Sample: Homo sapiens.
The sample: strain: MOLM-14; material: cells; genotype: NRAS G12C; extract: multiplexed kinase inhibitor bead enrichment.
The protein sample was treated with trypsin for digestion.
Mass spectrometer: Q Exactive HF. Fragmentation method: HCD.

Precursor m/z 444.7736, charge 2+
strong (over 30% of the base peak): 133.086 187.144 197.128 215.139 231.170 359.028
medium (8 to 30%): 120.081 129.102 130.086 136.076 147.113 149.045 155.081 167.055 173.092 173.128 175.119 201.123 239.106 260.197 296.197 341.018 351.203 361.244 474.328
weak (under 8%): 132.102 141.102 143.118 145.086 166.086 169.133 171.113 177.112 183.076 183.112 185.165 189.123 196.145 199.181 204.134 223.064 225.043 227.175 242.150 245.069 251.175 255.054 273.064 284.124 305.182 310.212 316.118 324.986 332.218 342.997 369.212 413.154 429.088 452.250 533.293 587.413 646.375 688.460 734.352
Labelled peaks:
y1 +K: 147.11
y2 +I: 260.20
y3 +T: 361.24
y4 +I: 474.33
y5 +L: 587.41
y6 +T: 688.46
y1-18: 129.10
y1-17: 130.09
b2-18: 183.08
b3-18: 284.12
a2: 173.09
Peptide: EATLITIK (fairly confident)
Precursor mass error: -0.2 ppm; Explained intensity: 16%; Cleavages seen: 6 of 7; Species: Homo sapiens; Observed mass: 887.533 Da